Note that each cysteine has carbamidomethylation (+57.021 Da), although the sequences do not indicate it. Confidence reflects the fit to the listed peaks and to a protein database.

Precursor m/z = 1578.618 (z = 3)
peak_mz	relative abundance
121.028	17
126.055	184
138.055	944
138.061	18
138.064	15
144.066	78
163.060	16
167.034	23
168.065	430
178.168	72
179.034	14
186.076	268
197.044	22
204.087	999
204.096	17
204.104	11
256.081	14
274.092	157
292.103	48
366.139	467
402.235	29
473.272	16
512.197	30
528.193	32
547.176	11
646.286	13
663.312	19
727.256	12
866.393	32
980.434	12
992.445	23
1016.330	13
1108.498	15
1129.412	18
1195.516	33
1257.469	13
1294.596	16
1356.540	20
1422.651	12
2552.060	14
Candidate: no confident match

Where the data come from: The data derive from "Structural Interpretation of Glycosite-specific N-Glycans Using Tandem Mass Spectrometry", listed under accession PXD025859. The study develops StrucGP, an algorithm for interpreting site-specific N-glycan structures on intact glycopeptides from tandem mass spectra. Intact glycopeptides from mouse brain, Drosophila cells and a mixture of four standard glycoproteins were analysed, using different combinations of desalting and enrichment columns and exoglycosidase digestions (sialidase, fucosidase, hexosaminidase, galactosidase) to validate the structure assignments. Recorded for this sample: organism: Mus musculus; material: brain; treatment: untreated; extract: C18 desalting, MAX then HILIC glycopeptide enrichment. Proteolysis was carried out with trypsin. Tandem mass spectra were obtained on Orbitrap Fusion Lumos by means of HCD fragmentation.